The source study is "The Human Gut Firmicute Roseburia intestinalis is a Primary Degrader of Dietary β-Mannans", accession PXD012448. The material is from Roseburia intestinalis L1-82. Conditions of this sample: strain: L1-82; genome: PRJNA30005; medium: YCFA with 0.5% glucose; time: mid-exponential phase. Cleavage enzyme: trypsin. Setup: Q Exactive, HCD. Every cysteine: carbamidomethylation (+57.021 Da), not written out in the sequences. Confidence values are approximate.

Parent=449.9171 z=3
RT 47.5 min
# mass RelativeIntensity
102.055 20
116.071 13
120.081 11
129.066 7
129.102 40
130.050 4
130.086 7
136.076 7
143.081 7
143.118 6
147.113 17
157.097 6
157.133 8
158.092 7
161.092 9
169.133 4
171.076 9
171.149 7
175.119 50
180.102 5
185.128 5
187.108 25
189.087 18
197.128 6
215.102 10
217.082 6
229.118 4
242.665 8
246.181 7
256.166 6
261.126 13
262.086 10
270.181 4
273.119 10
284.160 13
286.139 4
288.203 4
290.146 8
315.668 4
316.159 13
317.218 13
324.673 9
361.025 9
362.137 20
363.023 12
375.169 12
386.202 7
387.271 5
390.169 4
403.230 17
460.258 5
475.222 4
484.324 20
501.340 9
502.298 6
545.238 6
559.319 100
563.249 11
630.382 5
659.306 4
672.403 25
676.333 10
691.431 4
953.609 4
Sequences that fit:
1. STLM[+15.9949]NIIGVLDR	99%
Chemical formula: C57H102N16O19S
Calculated mass: 1346.7228 Da
Bonds covered: 8 of 11
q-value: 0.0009
Neutral mass: 1346.729 Da
Residues the ladder does not order: S1-T2, L3-N5
What each peak is: 559.32 is y5, 175.12 is y1, 129.10 is int GV-CO, 672.40 is y6, 189.09 is b2, 403.23 is y3, 284.16 is b3-H2O, 261.13 is int LM[+15.9949], 375.17 is int LM[+15.9949]N, 563.25 is b5, 262.09 is int M[+15.9949]N, 676.33 is b6, 273.12 is y2-NH3, 161.09 is a2, 171.08 is b2-H2O, 290.15 is y2, 158.09 is y1-NH3, 386.20 is y3-NH3, 157.10 is int GV, 502.30 is y4, 545.24 is b5-H2O, 270.18 is int IGV, 659.31 is b6-NH3, 229.12 is int LD
Probable co-eluting peptide: DVM[+15.9949]LEIEAIAVK (3+, m/z 449.58): 147.11 is y1, 215.10 is b2, 246.18 is y2, 317.22 is y3, 362.14 is b3, 475.22 is b4, 501.34 is y5, 630.38 is y6